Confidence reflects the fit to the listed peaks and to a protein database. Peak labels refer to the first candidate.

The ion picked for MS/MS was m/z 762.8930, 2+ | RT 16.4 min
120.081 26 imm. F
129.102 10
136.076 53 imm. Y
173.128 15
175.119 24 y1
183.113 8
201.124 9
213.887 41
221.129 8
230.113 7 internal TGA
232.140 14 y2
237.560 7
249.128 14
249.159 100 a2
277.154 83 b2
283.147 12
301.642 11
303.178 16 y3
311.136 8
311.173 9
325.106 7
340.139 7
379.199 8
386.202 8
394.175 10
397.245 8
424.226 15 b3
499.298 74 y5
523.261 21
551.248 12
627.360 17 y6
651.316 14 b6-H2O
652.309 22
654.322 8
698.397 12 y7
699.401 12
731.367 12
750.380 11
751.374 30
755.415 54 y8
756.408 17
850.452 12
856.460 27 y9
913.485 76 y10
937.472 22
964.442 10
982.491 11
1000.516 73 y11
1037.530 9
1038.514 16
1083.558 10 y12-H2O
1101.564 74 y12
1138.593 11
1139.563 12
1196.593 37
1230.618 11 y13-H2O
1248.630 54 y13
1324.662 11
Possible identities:
1. IYFTSGTGAQPVAGR, probability 99%
Formula: C68H105N19O21; Calculated mass: 1523.7732 Da; Precursor mass error: -1.2 ppm; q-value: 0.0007; Order not fixed by the main ion series: I1-Y2, P11-V12

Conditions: The peptides result from digestion with trypsin. Fragmentation: HCD; instrument: Q Exactive HF.